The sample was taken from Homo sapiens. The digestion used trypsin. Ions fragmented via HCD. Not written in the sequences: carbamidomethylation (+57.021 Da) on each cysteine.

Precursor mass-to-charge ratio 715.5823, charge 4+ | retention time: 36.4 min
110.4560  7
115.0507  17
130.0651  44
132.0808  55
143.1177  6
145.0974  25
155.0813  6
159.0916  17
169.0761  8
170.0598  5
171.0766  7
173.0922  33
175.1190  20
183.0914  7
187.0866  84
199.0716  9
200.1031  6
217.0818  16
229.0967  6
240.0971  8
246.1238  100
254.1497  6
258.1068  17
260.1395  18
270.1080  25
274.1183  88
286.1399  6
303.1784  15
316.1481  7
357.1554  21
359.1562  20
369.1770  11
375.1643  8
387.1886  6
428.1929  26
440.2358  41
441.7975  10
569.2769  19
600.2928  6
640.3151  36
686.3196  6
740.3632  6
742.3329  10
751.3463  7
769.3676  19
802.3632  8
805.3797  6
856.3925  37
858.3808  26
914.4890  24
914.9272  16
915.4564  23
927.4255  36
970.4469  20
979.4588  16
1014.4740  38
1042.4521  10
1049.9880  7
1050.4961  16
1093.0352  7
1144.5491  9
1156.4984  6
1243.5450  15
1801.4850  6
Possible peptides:
#1 SWTAVDTAAQISEQKSNDASEAEHQR	99%
Mods: none
Chemical formula: C117H183N37O47
Theoretical neutral mass: 2858.3067 Da
Mass error: -2.3 ppm
Matched intensity: 66%
Bond coverage: 19 of 25
Protein: HLA class I histocompatibility antigen, alpha chain E (HLA-E, P13747)
Position in protein: 153-178
Protein's organism: Homo sapiens
Measured neutral mass: 2858.300 Da
Order not shown by the fragments: S1-W2, V5-T7, A9-Q10, S12-Q14
Peaks accounted for: 145.0974 [int TA-CO], 155.0813 [int TA-H2O], 159.0916 [imm W], 173.0922 [int TA], 175.1190 [y1], 199.0716 [int DT-H2O], 200.1031 [int AQ], 217.0818 [int DT], 240.0971 [int EQ-H2O], 246.1238 [a2], 258.1068 [int EQ], 274.1183 [b2], 286.1399 [y7(3+)], 303.1784 [y2], 316.1481 [int VDT], 357.1554 [b3-H2O], 359.1562 [int DTAA], 375.1643 [b3], 387.1886 [int TAVD], 428.1929 [b4-H2O], 440.2358 [y3], 569.2769 [y4], 640.3151 [y5], 686.3196 [y12(2+)], 751.3463 [y6-H2O], 769.3676 [y6], 805.3797 [y22(3+)], 856.3925 [y7], 858.3808 [y15(2+)], 914.9272 [y16(2+)], 927.4255 [y8], 970.4469 [y17-NH3(2+)], 1014.4740 [y18(2+)], 1042.4521 [y9], 1049.9880 [y19(2+)], 1050.4961 [y19(2+) 13C], 1144.5491 [b11], 1156.4984 [y10], 1243.5450 [y11]